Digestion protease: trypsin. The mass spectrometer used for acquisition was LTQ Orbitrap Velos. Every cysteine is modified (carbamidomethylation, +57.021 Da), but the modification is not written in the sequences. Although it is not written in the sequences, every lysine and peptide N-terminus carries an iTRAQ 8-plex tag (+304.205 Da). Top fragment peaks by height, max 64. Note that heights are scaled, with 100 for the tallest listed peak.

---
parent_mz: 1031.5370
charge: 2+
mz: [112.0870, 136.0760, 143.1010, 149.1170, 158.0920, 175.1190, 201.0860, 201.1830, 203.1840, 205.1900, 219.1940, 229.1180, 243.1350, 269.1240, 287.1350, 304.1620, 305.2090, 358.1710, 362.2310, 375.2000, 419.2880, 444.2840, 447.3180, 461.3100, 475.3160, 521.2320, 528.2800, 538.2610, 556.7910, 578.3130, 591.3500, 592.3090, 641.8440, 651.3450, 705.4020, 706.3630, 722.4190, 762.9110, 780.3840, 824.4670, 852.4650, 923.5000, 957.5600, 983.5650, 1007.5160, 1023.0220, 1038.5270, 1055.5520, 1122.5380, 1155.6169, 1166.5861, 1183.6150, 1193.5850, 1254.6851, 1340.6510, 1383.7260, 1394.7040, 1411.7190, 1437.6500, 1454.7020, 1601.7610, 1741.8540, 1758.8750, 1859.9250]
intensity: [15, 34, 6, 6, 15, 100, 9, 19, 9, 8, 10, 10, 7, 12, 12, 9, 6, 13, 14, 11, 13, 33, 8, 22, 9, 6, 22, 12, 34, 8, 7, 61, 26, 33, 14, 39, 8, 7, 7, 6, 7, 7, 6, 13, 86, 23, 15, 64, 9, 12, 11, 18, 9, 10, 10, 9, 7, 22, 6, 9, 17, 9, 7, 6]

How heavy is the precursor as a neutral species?
Evaluating 2 × (m/z − 1.00728) gives 2061.059 Da.

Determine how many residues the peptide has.
Residue count: 15.

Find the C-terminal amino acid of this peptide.
R (arginine).

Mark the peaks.
imm. R-17 112.09
imm. Y 136.08
y(1)-17 158.09
y(1) 175.12
int(AE) 201.09
int(VE) 229.12
int(EL) 243.14
y(2)-17 287.14
y(2) 304.16
y(3)-17 358.17
y(3) 375.20
b(1) 461.31
y(4)-17 521.23
y(4) 538.26
b(7)(2+) 556.79
b(2)-17 591.35
b(8)(2+) 592.31
b(9)(2+) 641.84
y(5) 651.35
b(3)-17 705.40
b(10)(2+) 706.36
b(3) 722.42
b(11)(2+) 762.91
y(6) 780.38
b(4)-17 852.47
b(5)-17 923.50
y(9) 1007.52
p-17(2+) 1023.02
b(6)-17 1038.53
b(6) 1055.55
y(10) 1122.54
a(8) 1155.62
b(8)-17 1166.59
b(8) 1183.62
y(11) 1193.59
y(12) 1340.65
a(10) 1383.73
b(10)-17 1394.70
b(10) 1411.72
y(13)-17 1437.65
y(13) 1454.70
y(14) 1601.76
b(13)-17 1741.85

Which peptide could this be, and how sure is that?
RFNFADGAVELYAER
Assignment confidence: 99%

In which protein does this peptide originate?
40S ribosomal protein S3 (PTTT1_LOCUS48899, A0A8J9X6S6), residues 72 to 86.

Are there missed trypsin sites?
Total missed: 1 (after R1).

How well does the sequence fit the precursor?
The calculated m/z equals 1031.5366; accordingly, the error equals +0.4 ppm.